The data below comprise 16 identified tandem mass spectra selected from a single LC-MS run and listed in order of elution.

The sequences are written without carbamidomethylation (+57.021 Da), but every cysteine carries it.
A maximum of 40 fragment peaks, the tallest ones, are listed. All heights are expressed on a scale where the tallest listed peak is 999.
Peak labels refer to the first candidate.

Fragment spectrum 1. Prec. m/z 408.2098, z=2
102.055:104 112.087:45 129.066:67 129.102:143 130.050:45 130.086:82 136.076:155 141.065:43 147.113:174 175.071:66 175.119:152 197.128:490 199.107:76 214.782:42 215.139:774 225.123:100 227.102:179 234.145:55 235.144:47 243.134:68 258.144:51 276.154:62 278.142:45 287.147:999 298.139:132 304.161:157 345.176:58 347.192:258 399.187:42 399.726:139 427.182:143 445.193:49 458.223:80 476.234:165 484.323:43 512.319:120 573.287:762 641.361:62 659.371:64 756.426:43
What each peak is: y1 +K at 147.113; y2 +E at 276.154; y3 +A at 347.192; y4 +E at 476.234; y5 +P at 573.287; y5++ at 287.147; b2 +EL at 243.134; y1-H2O at 129.102; y1-NH3 at 130.086; y2-H2O at 258.144; y4-H2O at 458.223; y5-H2O++ at 278.142; b2-H2O at 225.123; a1 at 102.055; a2 at 215.139; PE-CO internal at 199.107; PE internal at 227.102; PEA internal at 298.139; PEAE internal at 427.182
Shortlist:
1) ELPEAEK (prob. 99%)
Modifications: none | Bonds covered: 5 of 6 | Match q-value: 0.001 | Protein: Transcription factor A, mitochondrial (Tfam, P40630)

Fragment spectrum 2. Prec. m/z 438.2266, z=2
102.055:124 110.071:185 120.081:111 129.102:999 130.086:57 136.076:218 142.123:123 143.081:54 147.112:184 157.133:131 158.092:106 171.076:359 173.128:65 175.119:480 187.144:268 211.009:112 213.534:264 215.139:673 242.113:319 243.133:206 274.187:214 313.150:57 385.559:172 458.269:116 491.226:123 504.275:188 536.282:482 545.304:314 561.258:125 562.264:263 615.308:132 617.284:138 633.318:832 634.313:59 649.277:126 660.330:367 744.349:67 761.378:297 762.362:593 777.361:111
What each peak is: y1 +R at 175.119; y2 +V at 274.187; y4 +TE at 504.275; y5 +E at 633.318; y6 +E at 762.362; b2 +LE at 243.133; y1-NH3 at 158.092; y5-H2O at 615.308; y6-H2O at 744.349; a2 at 215.139; E immonium at 102.055
Shortlist:
1) LEETEVR (prob. 98%)
Modifications: none | Bonds covered: 5 of 6 | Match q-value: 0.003 | Protein: Cell cycle and apoptosis regulator protein 2 (Ccar2, Q8VDP4)

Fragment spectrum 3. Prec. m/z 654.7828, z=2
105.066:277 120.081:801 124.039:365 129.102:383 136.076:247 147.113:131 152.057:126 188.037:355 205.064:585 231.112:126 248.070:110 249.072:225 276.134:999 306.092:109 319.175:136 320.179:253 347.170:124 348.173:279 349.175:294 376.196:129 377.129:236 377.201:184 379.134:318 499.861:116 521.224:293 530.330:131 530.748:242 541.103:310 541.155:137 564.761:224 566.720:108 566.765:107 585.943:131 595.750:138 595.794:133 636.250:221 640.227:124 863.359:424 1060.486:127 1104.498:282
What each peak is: y1 +K at 147.113; y7 at 863.359; y9 +LQ at 1104.498; b2 +GM[+15.9949] at 205.064; y1-H2O at 129.102
Shortlist:
1) GM[+15.9949]LQEEEEEAK (prob. 90%)
Modifications: oxidation on M2 | Bonds covered: 3 of 10 | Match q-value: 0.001 | Protein: Capping protein-inhibiting regulator of actin dynamics (Cracd, Q5PR69)

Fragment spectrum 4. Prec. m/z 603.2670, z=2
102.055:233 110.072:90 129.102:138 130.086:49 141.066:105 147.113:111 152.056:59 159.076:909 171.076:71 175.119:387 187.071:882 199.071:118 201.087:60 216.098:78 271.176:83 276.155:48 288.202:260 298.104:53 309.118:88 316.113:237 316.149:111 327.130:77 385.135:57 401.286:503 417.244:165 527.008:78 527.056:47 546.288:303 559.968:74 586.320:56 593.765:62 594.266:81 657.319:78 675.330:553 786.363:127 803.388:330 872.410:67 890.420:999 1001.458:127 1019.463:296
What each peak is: y1 +R at 175.119; y2 +L at 288.202; y3 +E at 417.244; y4 +E at 546.288; y5 +E at 675.330; y6 +Q at 803.388; y7 +S at 890.420; y8 +E at 1019.463; b2 +DA at 187.071; b3 +E at 316.113; y2-NH3 at 271.176; y5-H2O at 657.319; y6-NH3 at 786.363; y7-H2O at 872.410; y8-H2O at 1001.458; b3-H2O at 298.104; b4-H2O at 385.135; a2 at 159.076; prec-H2O++ at 594.266; AE internal at 201.087; SQ internal at 216.098; E immonium at 102.055
Shortlist:
1) DAESQEEELR (prob. 99%)
Modifications: none | Bonds covered: 8 of 9 | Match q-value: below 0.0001 | Protein: Capping protein-inhibiting regulator of actin dynamics (Cracd, Q5PR69)

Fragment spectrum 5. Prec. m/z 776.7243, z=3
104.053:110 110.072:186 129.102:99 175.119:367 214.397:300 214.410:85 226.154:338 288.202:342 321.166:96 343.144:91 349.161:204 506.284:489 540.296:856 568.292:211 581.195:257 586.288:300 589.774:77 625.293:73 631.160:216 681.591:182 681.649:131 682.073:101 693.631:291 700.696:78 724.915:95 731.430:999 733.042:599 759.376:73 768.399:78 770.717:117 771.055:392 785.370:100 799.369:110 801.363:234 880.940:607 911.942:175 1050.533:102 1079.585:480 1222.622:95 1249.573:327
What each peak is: y1 +R at 175.119; y4 +PPH at 506.284; y6 +PK at 731.430; y10 at 1079.585; y10++ at 540.296; y19++ at 880.940; y23++ at 1050.533; y23+++ at 700.696; y24+++ +P at 733.042; b4 at 343.144; b6 +PK at 568.292; b14++ at 589.774; b15 +A at 1249.573; b15++ at 625.293; b19++ at 799.369; b21++ +PK at 911.942; prec-H2O+++ at 770.717; prec-NH3+++ at 771.055; PK internal at 226.154; PGGH internal at 349.161; M immonium at 104.053; H immonium at 110.072
Shortlist:
1) MPGGPKPGGGPGMGAPGGHPKPPHR (prob. 90%)
Modifications: none | Bonds covered: 9 of 24 | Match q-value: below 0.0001 | Protein: Splicing factor, proline- and glutamine-rich (Sfpq, Q8VIJ6)

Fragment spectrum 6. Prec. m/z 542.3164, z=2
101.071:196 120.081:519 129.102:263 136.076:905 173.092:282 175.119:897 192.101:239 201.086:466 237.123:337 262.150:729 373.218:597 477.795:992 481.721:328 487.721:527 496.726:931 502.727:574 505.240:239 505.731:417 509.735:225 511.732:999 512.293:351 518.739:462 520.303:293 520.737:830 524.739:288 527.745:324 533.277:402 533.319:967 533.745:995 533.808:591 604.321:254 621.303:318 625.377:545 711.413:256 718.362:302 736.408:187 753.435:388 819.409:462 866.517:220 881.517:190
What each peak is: y1 +R at 175.119; y3 +PT at 373.218; y8++ at 477.795; b2 +EA at 201.086; b6 at 711.413; y4-NH3 at 512.293; y5-NH3 at 625.377; y6-NH3 at 753.435; y7-NH3 at 866.517; a2 at 173.092; prec-NH3++ at 533.808; Q immonium at 101.071
Shortlist:
1) EALQLRPTR (prob. 99%)
Modifications: none | Bonds covered: 4 of 8 | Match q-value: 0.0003 | Protein: tRNA 2'-phosphotransferase 1 (Trpt1, Q8K3A2)

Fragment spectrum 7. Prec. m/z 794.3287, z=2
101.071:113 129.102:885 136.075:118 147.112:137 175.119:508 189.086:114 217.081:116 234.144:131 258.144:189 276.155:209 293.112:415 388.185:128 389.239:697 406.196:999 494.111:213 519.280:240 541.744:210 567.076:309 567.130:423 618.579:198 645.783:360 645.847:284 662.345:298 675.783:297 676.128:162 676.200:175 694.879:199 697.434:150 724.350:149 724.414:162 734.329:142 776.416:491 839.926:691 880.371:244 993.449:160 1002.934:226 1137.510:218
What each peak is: y1 +K at 147.112; y2 +S at 234.144; y7 at 880.371; y8 +L at 993.449; y10 +GS at 1137.510; b2 +SE at 217.081; y1-H2O at 129.102; a2 at 189.086
Shortlist:
1) SESM[+15.9949]GSLLCEEDSK (prob. 90%)
Modifications: oxidation on M4 | Bonds covered: 6 of 13 | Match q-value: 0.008 | Protein: Sorbin and SH3 domain-containing protein 2 (Sorbs2, Q3UTJ2)

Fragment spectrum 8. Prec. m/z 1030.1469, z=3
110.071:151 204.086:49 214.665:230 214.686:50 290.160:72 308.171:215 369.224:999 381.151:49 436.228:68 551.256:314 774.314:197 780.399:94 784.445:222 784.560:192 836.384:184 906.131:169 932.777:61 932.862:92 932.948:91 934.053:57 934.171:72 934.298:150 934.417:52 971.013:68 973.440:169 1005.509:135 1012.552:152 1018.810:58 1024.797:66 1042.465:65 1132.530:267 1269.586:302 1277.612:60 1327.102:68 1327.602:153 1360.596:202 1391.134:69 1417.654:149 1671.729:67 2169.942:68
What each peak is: y3 +PPR at 369.224; y7 at 780.399; y9 +PQ at 1005.509; y12 +GTN at 1277.612; y15++ +PHC at 836.384; y24++ at 1269.586; y25++ +D at 1327.102; y26++ +Q at 1391.134; y27+++ +H at 973.440; b3 +GIH at 308.171; b4 +Q at 436.228; b5 +D at 551.256; b14 at 1417.654; b20++ at 1042.465; b26++ at 1360.596; b3-H2O at 290.160; HQD internal at 381.151; H immonium at 110.071; y25++ iso1 at 1327.602
Shortlist:
1) GIHQDPQLEAEAGAPHCGTNPQPAQDPPR (prob. 90%)
Modifications: only the fixed ones | Bonds covered: 9 of 28 | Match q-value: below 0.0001 | Protein: LIM and calponin homology domains-containing protein 1 (Limch1, Q3UH68)

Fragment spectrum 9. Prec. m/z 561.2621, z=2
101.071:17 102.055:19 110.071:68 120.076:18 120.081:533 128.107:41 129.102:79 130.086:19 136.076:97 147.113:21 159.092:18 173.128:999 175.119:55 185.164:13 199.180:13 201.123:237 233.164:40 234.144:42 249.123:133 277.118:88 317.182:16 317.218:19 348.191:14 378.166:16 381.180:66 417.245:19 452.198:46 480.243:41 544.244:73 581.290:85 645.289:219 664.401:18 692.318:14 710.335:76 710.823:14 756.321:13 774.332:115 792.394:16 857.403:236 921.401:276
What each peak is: y1 +K at 147.113; y2 +S at 234.144; y3 +M[+15.9949] at 381.180; y4 +Y at 544.244; y5 +T at 645.289; y6 +E at 774.332; y7 +F at 921.401; b2 +SI at 201.123; b3 +F at 348.191; y1-H2O at 129.102; y1-NH3 at 130.086; y3-CH4SO at 317.182; y4-CH4SO at 480.243; y5-CH4SO at 581.290; y6-CH4SO at 710.335; y6-H2O at 756.321; y7-CH4SO at 857.403; y7-H2O++ at 452.198; a2 at 173.128; FE-CO internal at 249.123; FE internal at 277.118; FET internal at 378.166; E immonium at 102.055; F immonium at 120.081; Y immonium at 136.076
Shortlist:
1) SIFETYM[+15.9949]SK (prob. 99%)
Modifications: oxidation on M7 | Bonds covered: 7 of 8 | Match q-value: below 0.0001 | Protein: DIS3-like exonuclease 2 (Dis3l2, Q8CI75)

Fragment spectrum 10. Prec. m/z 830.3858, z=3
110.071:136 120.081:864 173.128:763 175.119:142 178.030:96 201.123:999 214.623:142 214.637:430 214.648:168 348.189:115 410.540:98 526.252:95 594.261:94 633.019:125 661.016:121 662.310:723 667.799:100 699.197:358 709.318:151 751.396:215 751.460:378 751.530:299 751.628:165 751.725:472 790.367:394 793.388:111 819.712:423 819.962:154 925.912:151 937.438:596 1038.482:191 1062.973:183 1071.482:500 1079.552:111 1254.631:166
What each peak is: y1 +R at 175.119; y6 at 662.310; y7 +Q at 790.367; y8 +F at 937.438; y9 +T at 1038.482; y16++ at 925.912; y19++ +PGH at 1071.482; b2 +SL at 201.123; b3 +F at 348.189; y19-NH3++ at 1062.973; a2 at 173.128; PGHPH internal at 526.252; H immonium at 110.071; F immonium at 120.081
Shortlist:
1) SLFPGHPHSAYEQTFQGDESVR (prob. 90%)
Modifications: none | Bonds covered: 8 of 21 | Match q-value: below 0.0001 | Protein: Prolow-density lipoprotein receptor-related protein 1 (Lrp1, Q91ZX7)

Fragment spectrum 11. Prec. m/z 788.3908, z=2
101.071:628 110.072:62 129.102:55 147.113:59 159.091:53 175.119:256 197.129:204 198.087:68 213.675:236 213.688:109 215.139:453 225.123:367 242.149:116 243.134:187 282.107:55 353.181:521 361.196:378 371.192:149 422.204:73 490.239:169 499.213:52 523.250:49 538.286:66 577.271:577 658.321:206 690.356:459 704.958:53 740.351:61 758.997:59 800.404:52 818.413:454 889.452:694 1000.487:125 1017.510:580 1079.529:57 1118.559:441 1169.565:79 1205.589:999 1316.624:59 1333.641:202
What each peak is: y1 +R at 175.119; y2 +W at 361.196; y3 +E at 490.239; y4 +S at 577.271; y5 +L at 690.356; y6 +Q at 818.413; y7 +A at 889.452; y8 +Q at 1017.510; y9 +T at 1118.559; y10 +S at 1205.589; y11 +Q at 1333.641; b2 +EL at 243.134; b3 +Q at 371.192; y6-H2O at 800.404; y8-NH3 at 1000.487; y11-NH3 at 1316.624; y11-H2O++ at 658.321; b2-H2O at 225.123; b3-H2O at 353.181; b7-H2O at 740.351; a2 at 215.139; LQ internal at 242.149; Q immonium at 101.071; W immonium at 159.091
Shortlist:
1) ELQSTQAQLSEWR (prob. 99%)
Modifications: none | Bonds covered: 11 of 12 | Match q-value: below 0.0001 | Protein: Myosin-14 (Myh14, Q6URW6)

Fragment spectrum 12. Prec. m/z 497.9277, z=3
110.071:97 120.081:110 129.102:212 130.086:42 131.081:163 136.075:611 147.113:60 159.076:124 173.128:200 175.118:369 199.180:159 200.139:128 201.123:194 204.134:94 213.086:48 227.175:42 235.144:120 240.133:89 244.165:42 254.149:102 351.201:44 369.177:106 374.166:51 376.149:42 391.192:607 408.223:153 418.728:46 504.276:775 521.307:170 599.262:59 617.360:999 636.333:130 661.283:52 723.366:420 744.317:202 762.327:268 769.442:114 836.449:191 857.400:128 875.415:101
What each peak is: y1 +R at 175.118; y3 +SE at 391.192; y4 +L at 504.276; y5 +L at 617.360; b5 at 599.262; b6 +Y at 762.327; b7 +I at 875.415; y3-NH3 at 374.166; b2-H2O at 240.133; b3-H2O at 369.177; b6-H2O at 744.317; b7-H2O at 857.400; LS-CO internal at 173.128; IL-CO internal at 199.180; LS internal at 201.123; PD internal at 213.086; IL internal at 227.175; PDY internal at 376.149; Y immonium at 136.075
Shortlist:
1) EKEPDYILLSER (prob. 99%)
Modifications: none | Bonds covered: 6 of 11 | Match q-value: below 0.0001 | Protein: Double-stranded RNA-binding protein Staufen homolog 2 (Stau2, Q8CJ67)

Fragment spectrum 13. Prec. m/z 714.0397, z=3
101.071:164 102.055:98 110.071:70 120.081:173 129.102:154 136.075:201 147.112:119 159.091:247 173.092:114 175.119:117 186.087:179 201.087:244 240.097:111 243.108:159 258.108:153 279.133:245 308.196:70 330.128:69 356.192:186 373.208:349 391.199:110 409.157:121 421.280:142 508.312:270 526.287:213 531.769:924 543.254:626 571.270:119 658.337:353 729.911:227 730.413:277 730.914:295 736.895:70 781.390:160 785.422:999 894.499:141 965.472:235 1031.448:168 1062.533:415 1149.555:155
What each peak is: y1 +R at 175.119; y7 at 781.390; y7++ at 391.199; y9 +PS at 965.472; y10 +P at 1062.533; y10++ at 531.769; y11 +S at 1149.555; y14++ +PLL at 736.895; y15++ +P at 785.422; b2 +AE at 201.087; b3 +E at 330.128; b5 +QL at 571.270; a2 at 173.092; EQ-H2O internal at 240.097; EQ internal at 258.108; LPP internal at 308.196; LPPL internal at 421.280; PPLLS internal at 508.312; Q immonium at 101.071; E immonium at 102.055; H immonium at 110.071
Shortlist:
1) AEEQLPPLLSPPSPSTPHSR (prob. 90%)
Modifications: none | Bonds covered: 9 of 19 | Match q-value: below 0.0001

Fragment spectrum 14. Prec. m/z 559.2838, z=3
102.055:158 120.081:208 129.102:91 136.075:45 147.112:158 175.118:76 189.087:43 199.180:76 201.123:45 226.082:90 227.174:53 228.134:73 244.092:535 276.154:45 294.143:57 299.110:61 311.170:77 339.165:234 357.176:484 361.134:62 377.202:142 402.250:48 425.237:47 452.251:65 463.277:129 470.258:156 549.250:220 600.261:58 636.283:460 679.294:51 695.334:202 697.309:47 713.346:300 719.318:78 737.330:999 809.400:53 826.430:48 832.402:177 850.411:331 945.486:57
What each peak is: y1 +K at 147.112; y2 +E at 276.154; y3 +T at 377.202; y5 +GD at 549.250; y6 +S at 636.283; y7 +T at 737.330; y8 +L at 850.411; b2 +EN at 244.092; b3 +I at 357.176; b4 +I at 470.258; b6 +NE at 713.346; b7 +L at 826.430; y1-H2O at 129.102; y7-H2O at 719.318; y8-H2O at 832.402; y9-H2O at 945.486; b2-H2O at 226.082; b3-H2O at 339.165; b4-H2O at 452.251; b6-H2O at 695.334; b7-NH3 at 809.400; a1 at 102.055; TS internal at 189.087; II-CO internal at 199.180; II internal at 227.174; NI internal at 228.134; TSGD internal at 361.134
Shortlist:
1) ENIINELLTSGDTEK (prob. 99%)
Modifications: none | Bonds covered: 11 of 14 | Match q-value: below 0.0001

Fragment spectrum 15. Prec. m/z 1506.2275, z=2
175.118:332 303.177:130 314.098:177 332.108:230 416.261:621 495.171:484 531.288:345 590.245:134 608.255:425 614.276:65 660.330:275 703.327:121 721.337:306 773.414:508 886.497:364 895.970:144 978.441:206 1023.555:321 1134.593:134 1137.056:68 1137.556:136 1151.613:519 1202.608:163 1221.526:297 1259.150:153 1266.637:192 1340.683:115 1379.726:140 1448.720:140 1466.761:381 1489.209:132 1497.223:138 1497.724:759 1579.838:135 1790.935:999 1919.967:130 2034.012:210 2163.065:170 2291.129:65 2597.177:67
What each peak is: y1 +R at 175.118; y2 +Q at 303.177; y3 +L at 416.261; y4 +D at 531.288; y5 +E at 660.330; y6 +L at 773.414; y7 +L at 886.497; y8 +H at 1023.555; y9 +Q at 1151.613; y10 +D at 1266.637; y11 +L at 1379.726; y12 +S at 1466.761; y13 +L at 1579.838; y15 +PN at 1790.935; y15++ at 895.970; y16 +E at 1919.967; y17 +N at 2034.012; y18 +E at 2163.065; y19 +Q at 2291.129; y20++ +L at 1202.608; y21++ +L at 1259.150; y22++ +Y at 1340.683; y24++ +SE at 1448.720; b3 +DSE at 332.108; b4 +Y at 495.171; b5 +L at 608.255; b6 +L at 721.337; b8 +QE at 978.441; b10 +NE at 1221.526; y9-NH3 at 1134.593; y19-H2O++ at 1137.056; y19-NH3++ at 1137.556; b3-H2O at 314.098; b5-H2O at 590.245; b6-H2O at 703.327; prec-H2O++ at 1497.223; prec-NH3++ at 1497.724
Shortlist:
1) DSEYLLQENEPNLSLDQHLLEDLQR (prob. 99%)
Modifications: none | Bonds covered: 22 of 24 | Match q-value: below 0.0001 | Protein: ATP-dependent DNA/RNA helicase DHX36 (Dhx36, Q8VHK9)

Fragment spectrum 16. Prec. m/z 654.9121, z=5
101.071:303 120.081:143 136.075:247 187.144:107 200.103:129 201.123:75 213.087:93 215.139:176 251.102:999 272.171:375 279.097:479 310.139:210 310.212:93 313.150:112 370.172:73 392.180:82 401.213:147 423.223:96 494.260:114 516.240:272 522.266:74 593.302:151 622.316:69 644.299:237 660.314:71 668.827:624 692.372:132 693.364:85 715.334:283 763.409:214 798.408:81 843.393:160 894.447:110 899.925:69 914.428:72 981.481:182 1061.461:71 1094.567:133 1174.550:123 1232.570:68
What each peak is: y2 +PR at 272.171; y3 +E at 401.213; y4 +D at 516.240; y5 +Q at 644.299; y6 +A at 715.334; y7 +Q at 843.393; y8 +A at 914.428; y12++ at 668.827; b2 +DY at 279.097; b3 +L at 392.180; y12-NH3++ at 660.314; a2 at 251.102; AQ internal at 200.103; PD internal at 213.087; PPD internal at 310.139; PSQ internal at 313.150; GPSQ internal at 370.172; PPDL internal at 423.223; PPDLA internal at 494.260; PPDLAQ internal at 622.316; Q immonium at 101.071; F immonium at 120.081; Y immonium at 136.075
Shortlist:
1) DYLGDFIEHYAQLGPSQPPDLAQAQDEPR (prob. 90%)
Modifications: none | Bonds covered: 10 of 28 | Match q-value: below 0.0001 | Protein: Transcriptional activator protein Pur-alpha (Pura, P42669)
Likely also present: LTLSMAVAAEFR/2 at m/z 654.85, with b2 at 215.139; y4 at 522.266; y5 at 593.302; y6 at 692.372; y7 at 763.409; y8 at 894.447; y9 at 981.481; y10 at 1094.567

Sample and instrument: Biological source: Mus musculus. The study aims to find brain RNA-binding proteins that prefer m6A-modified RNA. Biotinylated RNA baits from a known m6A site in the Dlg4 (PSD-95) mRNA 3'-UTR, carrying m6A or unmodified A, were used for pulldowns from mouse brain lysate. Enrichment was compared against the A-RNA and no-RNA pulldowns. Digestion was done with trypsin. These spectra were measured on Q Exactive HF.